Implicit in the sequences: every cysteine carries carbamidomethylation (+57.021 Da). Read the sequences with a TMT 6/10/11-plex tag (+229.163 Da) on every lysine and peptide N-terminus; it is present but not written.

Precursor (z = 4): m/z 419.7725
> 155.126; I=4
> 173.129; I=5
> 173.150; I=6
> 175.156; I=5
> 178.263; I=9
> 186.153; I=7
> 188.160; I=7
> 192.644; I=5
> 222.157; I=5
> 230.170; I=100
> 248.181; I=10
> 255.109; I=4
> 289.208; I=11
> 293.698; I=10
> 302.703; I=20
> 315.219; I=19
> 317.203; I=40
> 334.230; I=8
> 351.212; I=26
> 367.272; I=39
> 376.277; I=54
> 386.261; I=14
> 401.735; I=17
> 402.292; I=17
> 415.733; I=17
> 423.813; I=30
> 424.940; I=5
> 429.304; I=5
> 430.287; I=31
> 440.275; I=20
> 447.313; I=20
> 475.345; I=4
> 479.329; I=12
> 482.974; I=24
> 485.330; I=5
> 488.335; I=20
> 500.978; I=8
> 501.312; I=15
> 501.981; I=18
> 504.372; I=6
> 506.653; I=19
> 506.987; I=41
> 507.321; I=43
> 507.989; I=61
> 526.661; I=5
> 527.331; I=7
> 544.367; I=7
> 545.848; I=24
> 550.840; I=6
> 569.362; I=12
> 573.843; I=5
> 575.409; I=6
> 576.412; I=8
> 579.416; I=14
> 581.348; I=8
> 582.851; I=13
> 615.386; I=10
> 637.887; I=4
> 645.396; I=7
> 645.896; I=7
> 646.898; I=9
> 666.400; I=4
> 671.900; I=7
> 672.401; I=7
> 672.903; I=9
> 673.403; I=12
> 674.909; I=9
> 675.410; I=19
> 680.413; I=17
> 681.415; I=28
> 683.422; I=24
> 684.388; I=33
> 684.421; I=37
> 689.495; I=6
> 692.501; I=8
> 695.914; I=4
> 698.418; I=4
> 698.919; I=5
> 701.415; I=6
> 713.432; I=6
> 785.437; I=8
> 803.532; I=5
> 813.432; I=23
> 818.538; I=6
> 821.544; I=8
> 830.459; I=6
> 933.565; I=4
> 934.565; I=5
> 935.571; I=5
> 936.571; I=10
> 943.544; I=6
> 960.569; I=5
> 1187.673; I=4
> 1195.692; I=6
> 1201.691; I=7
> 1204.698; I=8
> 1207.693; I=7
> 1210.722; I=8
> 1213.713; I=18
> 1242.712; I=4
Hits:
  SIRDEIKK, 0.99
Modifications: only the fixed ones; Chemical formula: C66[13C]12H137N16[15N]3O20; Theoretical neutral mass: 1675.0601 Da; Cleavages seen: 7 of 7; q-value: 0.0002; Order not shown by the fragments: none
Identified fragments: {"376.277": "y1", "367.272": "y2^2", "423.813": "y3^2", "488.335": "y4^2", "545.848": "y5^2", "317.203": "b1", "430.287": "b2", "293.698": "b3^2", "701.415": "b4", "351.212": "b4^2", "830.459": "b5", "415.733": "b5^2", "943.544": "b6", "479.329": "y4-18^2", "615.386": "y6-17^2", "569.362": "b3-17", "684.388": "b4-17", "813.432": "b5-17", "289.208": "a1", "402.292": "a2", "230.170": "whole tag"}

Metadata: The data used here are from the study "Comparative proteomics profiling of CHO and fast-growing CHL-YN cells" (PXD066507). The sample was obtained from Cricetulus griseus. The sample: tmt channels: CHO-K1-IgG cells, CHL-YN-IgG cells, lung tissue (triplicates); fraction: 12. Digestion protease: trypsin. Spectra were acquired by HCD fragmentation; the instrument was Orbitrap Fusion Lumos.